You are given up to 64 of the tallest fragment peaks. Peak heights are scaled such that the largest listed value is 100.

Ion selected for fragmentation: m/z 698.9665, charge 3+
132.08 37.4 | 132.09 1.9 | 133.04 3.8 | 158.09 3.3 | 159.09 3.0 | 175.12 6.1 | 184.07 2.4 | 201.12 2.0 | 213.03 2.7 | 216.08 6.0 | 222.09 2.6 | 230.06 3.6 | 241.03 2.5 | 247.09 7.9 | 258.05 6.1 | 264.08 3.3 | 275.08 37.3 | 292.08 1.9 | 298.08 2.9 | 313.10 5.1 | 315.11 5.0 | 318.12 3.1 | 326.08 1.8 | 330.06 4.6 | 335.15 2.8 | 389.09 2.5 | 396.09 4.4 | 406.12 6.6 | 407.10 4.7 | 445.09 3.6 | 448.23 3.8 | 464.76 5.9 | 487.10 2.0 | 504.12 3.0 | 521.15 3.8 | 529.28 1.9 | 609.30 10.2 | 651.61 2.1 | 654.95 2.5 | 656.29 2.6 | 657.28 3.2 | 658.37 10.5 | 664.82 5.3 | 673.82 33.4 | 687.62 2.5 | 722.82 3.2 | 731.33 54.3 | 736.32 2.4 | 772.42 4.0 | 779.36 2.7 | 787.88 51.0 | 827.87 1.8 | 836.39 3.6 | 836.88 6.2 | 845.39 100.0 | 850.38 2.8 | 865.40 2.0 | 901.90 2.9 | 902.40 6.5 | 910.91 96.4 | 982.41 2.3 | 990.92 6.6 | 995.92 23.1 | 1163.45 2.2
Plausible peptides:
1) NC[Carbamidomethyl]MDIDEC[Carbamidomethyl]ERNPLLC[Carbamidomethyl]R [confident, 98%]
PTMs: carbamidomethylation on C2, carbamidomethylation on C8 and carbamidomethylation on C15 | Formula: C81H135N27O30S4 | Theoretical neutral mass: 2093.8751 Da | Error: +1.2 ppm | Cleavages seen: 14 of 15 | Protein match: Fibrillin-2 (FBN2, P35556) | Residues: 1155-1170 | Observed mass: 2093.878 Da | Residues whose order the peaks leave open: P12-L13
Assignments:
132.08 37.4 (?) | 132.09 1.9 (?) | 133.04 3.8 (immonium C(cam)) | 158.09 3.3 (y1-NH3) | 159.09 3.0 (?) | 175.12 6.1 (y1) | 184.07 2.4 (?) | 201.12 2.0 (?) | 213.03 2.7 (?) | 216.08 6.0 (?) | 222.09 2.6 (?) | 230.06 3.6 (?) | 241.03 2.5 (?) | 247.09 7.9 (a2) | 258.05 6.1 (b2-NH3) | 264.08 3.3 (internal C[Carbamidomethyl]M-CO) | 275.08 37.3 (b2) | 292.08 1.9 (internal C[Carbamidomethyl]M) | 298.08 2.9 (?) | 313.10 5.1 (?) | 315.11 5.0 (?) | 318.12 3.1 (y2-NH3) | 326.08 1.8 (?) | 330.06 4.6 (?) | 335.15 2.8 (y2) | 389.09 2.5 (b3-NH3) | 396.09 4.4 (?) | 406.12 6.6 (b3) | 407.10 4.7 (internal C[Carbamidomethyl]MD) | 445.09 3.6 (?) | 448.23 3.8 (y3) | 464.76 5.9 (y7(2+)) | 487.10 2.0 (?) | 504.12 3.0 (b4-NH3) | 521.15 3.8 (b4) | 529.28 1.9 (y8(2+)) | 609.30 10.2 (y9(2+)) | 651.61 2.1 (?) | 654.95 2.5 (?) | 656.29 2.6 (?) | 657.28 3.2 (?) | 658.37 10.5 (y5) | 664.82 5.3 (y10-H2O(2+)) | 673.82 33.4 (y10(2+)) | 687.62 2.5 (?) | 722.82 3.2 (y11-NH3(2+)) | 731.33 54.3 (y11(2+)) | 736.32 2.4 (?) | 772.42 4.0 (y6) | 779.36 2.7 (y12-NH3(2+)) | 787.88 51.0 (y12(2+)) | 827.87 1.8 (?) | 836.39 3.6 (y13-H2O(2+)) | 836.88 6.2 (y13-NH3(2+)) | 845.39 100.0 (y13(2+)) | 850.38 2.8 (?) | 865.40 2.0 (?) | 901.90 2.9 (y14-H2O(2+)) | 902.40 6.5 (y14-NH3(2+)) | 910.91 96.4 (y14(2+)) | 982.41 2.3 (y15-NH3(2+)) | 990.92 6.6 (y15(2+)) | 995.92 23.1 (?) | 1163.45 2.2 (?)

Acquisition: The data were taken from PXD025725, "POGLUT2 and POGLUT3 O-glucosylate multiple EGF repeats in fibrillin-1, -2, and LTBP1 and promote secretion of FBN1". Origin (species): Homo sapiens. The sample: strain: HEK293T; material: recombinant protein purified from conditioned medium; genotype: wild type; protein: FBN2 N-terminal fragment. The proteins had been digested by trypsin. Mass spectrometer Q Exactive, fragmentation HCD.